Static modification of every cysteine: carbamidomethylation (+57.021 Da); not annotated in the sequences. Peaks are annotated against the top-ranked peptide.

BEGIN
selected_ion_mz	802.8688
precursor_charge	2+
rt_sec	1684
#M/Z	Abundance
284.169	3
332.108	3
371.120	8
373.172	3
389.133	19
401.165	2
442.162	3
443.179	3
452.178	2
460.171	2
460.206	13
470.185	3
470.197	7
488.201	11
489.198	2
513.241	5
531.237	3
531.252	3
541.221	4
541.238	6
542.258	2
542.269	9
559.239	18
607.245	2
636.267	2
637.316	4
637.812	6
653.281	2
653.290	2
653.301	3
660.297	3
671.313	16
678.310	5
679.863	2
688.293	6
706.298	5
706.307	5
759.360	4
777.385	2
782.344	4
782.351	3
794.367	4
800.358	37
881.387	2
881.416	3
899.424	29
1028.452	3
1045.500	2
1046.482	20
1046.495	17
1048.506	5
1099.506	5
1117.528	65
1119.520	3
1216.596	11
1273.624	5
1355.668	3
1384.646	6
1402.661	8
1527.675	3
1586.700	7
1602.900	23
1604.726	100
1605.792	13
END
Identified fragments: 284.17 is y2, 542.27 is y5, 671.31 is y6, 800.36 is y7, 899.42 is y8, 1046.50 is y9, 1117.53 is y10, 1216.60 is y11, 1273.62 is y12, 637.32 is y12^2+, 1402.66 is y13, 759.36 is y14^2+, 332.11 is b3, 389.13 is b4, 488.20 is b5, 559.24 is b6, 706.31 is b7, 653.30 is y6-H2O, 782.34 is y7-H2O, 881.42 is y8-H2O, 1099.51 is y10-H2O, 1384.65 is y13-H2O, 371.12 is b4-H2O, 470.19 is b5-H2O, 541.22 is b6-H2O, 688.29 is b7-H2O, 460.21 is a5, 678.31 is a7, 1604.73 is precursor, 401.17 is int(DEGV)
Likeliest peptide: SDEGVAFVEQ[Deamidated]GSNHK
Confidence: confident, 98%
Formula: C67H101N19O27
Share of listed intensity explained: 73%
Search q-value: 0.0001
Neutral mass: 1603.723 Da

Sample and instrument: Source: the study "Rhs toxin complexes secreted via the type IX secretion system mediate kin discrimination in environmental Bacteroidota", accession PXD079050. The sample comes from Chryseobacterium nematophagum. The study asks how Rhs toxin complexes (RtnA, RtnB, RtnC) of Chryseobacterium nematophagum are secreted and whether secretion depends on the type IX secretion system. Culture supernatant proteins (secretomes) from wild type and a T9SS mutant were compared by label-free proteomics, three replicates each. Conditions of this sample: material: culture supernatant (secreted proteins); time: overnight culture; extract: TCA precipitation. Digested with trypsin. Mass spectrometer used: timsTOF HT.